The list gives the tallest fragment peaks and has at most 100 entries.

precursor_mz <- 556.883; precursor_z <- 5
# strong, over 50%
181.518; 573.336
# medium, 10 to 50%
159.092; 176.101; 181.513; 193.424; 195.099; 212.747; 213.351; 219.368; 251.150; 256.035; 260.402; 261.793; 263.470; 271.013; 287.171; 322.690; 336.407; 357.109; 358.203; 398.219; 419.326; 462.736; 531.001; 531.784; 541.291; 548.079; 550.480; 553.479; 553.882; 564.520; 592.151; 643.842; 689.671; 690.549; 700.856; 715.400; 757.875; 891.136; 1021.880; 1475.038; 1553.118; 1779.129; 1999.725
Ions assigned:
715.400 y6
358.203 y6^2
700.856 y12^2
757.875 y13^2
251.150 b2
531.784 b10-18^2
553.479 p-17^5
159.092 imm(W)
Sequences that fit: {"LHETAKDALTWNDERPSTPDDIKK": "tentative, 60%", "none of these": "tentative, 40%"}
Precursor neutral mass: 2779.379 Da

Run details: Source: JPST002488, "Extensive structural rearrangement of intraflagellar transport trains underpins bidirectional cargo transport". Sample: Chlamydomonas reinhardtii. The sample: strain: CC-4422 (dhc1b-3, mt+); genotype: dhc1b-3 temperature-sensitive dynein-2 heavy chain mutant; material: cilia; treatment: 34 °C for 10 hours, in situ DSSO cross-linking; medium: Tris-acetate-phosphate (TAP); extract: DSSO cross-linked peptides, size exclusion chromatography fraction; fraction: SEC C4. For digestion, trypsin was used. Acquired on Orbitrap Eclipse.